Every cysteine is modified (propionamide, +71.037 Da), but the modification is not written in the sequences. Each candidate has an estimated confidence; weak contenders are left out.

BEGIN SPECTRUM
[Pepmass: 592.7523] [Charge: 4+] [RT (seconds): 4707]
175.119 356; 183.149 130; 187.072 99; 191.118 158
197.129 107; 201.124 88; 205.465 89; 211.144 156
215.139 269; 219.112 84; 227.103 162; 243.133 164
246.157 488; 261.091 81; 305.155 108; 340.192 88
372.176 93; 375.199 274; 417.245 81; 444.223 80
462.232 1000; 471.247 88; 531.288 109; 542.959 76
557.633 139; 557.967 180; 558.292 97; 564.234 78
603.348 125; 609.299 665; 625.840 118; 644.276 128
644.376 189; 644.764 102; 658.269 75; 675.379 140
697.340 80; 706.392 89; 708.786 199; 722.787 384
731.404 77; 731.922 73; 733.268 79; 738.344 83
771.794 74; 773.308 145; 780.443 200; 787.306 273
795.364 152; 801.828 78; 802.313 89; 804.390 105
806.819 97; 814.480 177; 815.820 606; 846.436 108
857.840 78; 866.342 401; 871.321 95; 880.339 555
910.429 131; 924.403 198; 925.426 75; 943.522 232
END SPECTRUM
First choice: AFVHWYVGEGMEEGEFSEAR, carrying a potassium ion in place of a proton (+37.956 Da) at an undetermined site
Confidence in the match: probable, 90%
Measured neutral mass: 2366.980 Da
Ions assigned: y4 = 462.232, y5 = 609.299, b14²⁺ = 815.820, b15²⁺ = 880.339, y2 = 246.157, b12²⁺ = 722.787, y1 = 175.119, y3 = 375.199, b13²⁺ = 787.306, y8 = 924.403, a2 = 191.118, y7 = 795.364, y5²⁺ = 305.155, b6 = 804.390, internal-EG = 187.072, b14-H2O²⁺ = 806.819, b2 = 219.112, y6 = 738.344, internal-ME = 261.091, y4-H2O = 444.223, y13²⁺ = 733.268, b9²⁺ = 564.234, b11²⁺ = 658.269

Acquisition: Sample: Homo sapiens. Conditions of this sample: material: anti-Flag immunoprecipitate from whole-cell lysate; extract: Flag affinity pull-down, SDS-PAGE gel bands. Digestion of the proteins employed trypsin. Mass spectrometer: Q Exactive HF. Fragmentation method: HCD.